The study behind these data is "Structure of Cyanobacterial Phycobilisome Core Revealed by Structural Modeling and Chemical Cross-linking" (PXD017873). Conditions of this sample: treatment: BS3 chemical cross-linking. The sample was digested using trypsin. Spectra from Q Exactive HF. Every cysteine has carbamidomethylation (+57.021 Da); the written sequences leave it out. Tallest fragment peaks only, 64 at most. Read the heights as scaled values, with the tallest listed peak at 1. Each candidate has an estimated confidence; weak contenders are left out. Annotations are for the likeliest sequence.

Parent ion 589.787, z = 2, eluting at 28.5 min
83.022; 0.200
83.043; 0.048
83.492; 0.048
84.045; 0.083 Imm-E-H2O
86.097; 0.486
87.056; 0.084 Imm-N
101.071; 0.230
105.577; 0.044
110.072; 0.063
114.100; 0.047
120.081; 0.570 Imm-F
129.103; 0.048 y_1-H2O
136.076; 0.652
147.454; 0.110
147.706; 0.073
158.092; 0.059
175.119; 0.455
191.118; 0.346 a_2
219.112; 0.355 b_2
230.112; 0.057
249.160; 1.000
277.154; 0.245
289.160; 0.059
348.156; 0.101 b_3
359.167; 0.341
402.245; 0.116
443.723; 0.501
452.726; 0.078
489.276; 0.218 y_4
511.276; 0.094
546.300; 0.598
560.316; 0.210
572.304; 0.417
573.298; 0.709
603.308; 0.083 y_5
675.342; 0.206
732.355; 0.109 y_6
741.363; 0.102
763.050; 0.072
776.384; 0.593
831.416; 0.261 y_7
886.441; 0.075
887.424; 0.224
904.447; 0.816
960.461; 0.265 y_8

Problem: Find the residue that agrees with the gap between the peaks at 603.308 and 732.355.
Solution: Gap 129.047: glutamate (E), residue mass 129.043.

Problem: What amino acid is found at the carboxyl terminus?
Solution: Lysine, symbol K.

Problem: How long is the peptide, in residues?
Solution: Its length is 10 residues.

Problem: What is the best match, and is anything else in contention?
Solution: FAEVENNEVK (prob. 99%)

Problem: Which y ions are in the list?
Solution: y4, y5, y6, y7 and y8.